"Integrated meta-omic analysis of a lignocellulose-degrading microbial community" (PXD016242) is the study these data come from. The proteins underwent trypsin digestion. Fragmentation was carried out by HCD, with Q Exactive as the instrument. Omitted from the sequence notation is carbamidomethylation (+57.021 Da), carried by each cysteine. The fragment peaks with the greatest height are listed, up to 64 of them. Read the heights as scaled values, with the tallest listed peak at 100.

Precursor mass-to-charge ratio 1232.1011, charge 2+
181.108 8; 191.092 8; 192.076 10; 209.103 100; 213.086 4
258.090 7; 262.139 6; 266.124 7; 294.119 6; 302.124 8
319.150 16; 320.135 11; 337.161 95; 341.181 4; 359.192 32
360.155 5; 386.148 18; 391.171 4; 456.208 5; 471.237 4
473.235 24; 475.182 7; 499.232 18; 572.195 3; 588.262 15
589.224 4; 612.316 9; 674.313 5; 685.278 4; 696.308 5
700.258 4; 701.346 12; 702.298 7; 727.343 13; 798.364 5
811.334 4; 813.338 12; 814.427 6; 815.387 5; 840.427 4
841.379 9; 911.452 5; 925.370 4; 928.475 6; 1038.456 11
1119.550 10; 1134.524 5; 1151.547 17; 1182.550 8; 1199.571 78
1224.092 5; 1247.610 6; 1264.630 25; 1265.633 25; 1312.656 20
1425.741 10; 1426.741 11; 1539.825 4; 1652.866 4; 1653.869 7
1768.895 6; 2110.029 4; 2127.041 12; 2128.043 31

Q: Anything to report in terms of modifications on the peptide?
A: No, none.

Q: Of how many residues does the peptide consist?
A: The peptide is 21 residues long.

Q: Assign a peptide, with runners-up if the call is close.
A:
  AHQPFDDNLLLPCQIIDNPDK [0.99]

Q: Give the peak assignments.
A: 181.108 (a2); 191.092 (b2-18); 209.103 (b2); 213.086 (PD internal); 258.090 (PC internal); 262.139 (y2); 266.124 (HQ internal); 319.150 (b3-18); 320.135 (b3-17); 337.161 (b3); 341.181 (y3-18); 359.192 (y3); 360.155 (PFD internal); 386.148 (PCQ internal); 456.208 (y4-17); 473.235 (y4); 475.182 (PFDD internal); 499.232 (LPCQ internal); 588.262 (y5); 589.224 (PFDDN internal); 612.316 (PCQII internal); 696.308 (b6); 701.346 (y6); 727.343 (PCQIID internal); 811.334 (b7); 814.427 (y7); 925.370 (b8); 1038.456 (b9); 1119.550 (y19-17^2); 1134.524 (b10-17); 1151.547 (b10); 1182.550 (y10-17); 1199.571 (y10); 1247.610 (b11-17); 1264.630 (b11); 1265.633 (b11 iso1); 1312.656 (y11); 1425.741 (y12); 1426.741 (y12 iso1); 1652.866 (y14); 1653.869 (y14 iso1); 2110.029 (y18-17); 2127.041 (y18); 2128.043 (y18 iso1)

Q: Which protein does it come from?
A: Fe-S oxidoreductase (COPRO5265_1239, B5Y9U8, Coprothermobacter proteolyticus), residues 376 to 396.

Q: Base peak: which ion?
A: The peak at m/z 209.103 is the ion b2, which here means the first 2 residues (AH), charge 1+.